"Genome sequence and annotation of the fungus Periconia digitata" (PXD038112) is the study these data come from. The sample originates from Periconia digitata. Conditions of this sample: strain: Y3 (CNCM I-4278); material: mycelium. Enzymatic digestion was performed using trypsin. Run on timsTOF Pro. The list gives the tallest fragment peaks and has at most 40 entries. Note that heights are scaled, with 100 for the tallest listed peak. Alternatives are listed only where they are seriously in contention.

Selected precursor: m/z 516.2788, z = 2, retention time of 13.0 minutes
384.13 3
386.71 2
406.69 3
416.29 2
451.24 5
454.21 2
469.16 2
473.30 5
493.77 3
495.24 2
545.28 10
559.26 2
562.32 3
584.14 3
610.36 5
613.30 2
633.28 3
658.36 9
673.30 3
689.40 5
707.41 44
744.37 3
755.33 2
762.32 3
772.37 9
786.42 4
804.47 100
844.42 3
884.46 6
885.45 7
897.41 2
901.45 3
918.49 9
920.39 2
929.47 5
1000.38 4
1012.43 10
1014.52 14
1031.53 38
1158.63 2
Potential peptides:
* (+42.01)-ANPPHGGVLK (confident, 99%)
Precursor mass error: -12.5 ppm | Backbone bonds with an ion: 8 of 9 | Protein match: Sulfate adenylyltransferase (MET3, A0A9W4UIT9) | Position in protein: 2-11 | Observed mass: 1030.543 Da
Assigned peaks: 416.29 y4 | 451.24 y9-NH3²⁺ | 473.30 y5 | 545.28 int PPHGGV | 559.26 b5 | 610.36 y6 | 673.30 b7 | 707.41 y7 | 744.37 a8 | 755.33 b8-NH3 | 772.37 b8 | 804.47 y8 | 885.45 b9